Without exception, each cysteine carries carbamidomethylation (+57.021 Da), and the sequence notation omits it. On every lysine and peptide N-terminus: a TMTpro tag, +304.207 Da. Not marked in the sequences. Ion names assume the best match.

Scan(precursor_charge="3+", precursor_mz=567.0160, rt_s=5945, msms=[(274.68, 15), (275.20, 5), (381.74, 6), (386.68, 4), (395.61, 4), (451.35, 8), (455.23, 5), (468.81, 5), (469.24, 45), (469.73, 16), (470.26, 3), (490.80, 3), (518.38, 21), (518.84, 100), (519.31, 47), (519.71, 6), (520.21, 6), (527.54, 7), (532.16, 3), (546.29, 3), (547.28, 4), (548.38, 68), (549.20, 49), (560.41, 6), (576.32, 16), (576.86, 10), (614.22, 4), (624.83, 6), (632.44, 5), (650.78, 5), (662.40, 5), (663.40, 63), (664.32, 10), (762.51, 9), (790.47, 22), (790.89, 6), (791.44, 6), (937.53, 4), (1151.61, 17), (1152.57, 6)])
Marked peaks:
- y1, 451.35
- y2, 548.38
- y2++, 274.68
- y3, 663.40
- y4, 762.51
- y4++, 381.74
- y5++, 455.23
- y6++, 490.80
- b2, 519.31
- b3, 632.44
- b5, 790.47
- b6, 937.53
- b6++, 469.24
- b7++, 518.84
- b8, 1151.61
- b8++, 576.32
- b9++, 624.83
- y3 iso1, 664.32
- b8 iso1, 1152.57
Possible sequences: {"TLLSAFVDPK": "near certain, 99%"}
Mods: only the fixed ones | Molecular formula: C67[13C]14H133N13[15N]4O21 | Calculated monoisotopic mass: 1698.0213 Da | Intensity explained: 72% | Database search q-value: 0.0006 | Precursor neutral mass: 1698.026 Da | Specificity: one end was not made by the enzyme

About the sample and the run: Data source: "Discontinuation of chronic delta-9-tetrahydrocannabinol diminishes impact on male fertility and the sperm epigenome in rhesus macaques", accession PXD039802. The sample analysed here came from Macaca mulatta. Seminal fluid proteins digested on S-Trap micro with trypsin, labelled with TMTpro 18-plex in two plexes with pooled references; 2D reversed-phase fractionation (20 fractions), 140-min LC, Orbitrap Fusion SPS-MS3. Sample details: run type: fraction series; material: seminal fluid; mixed conditions: pre-THC, moderate THC, heavy THC and post-discontinuation samples plus pooled reference. Digest: trypsin. MS used: Orbitrap Fusion. The fragment scans are low resolution (about ±0.5 m/z).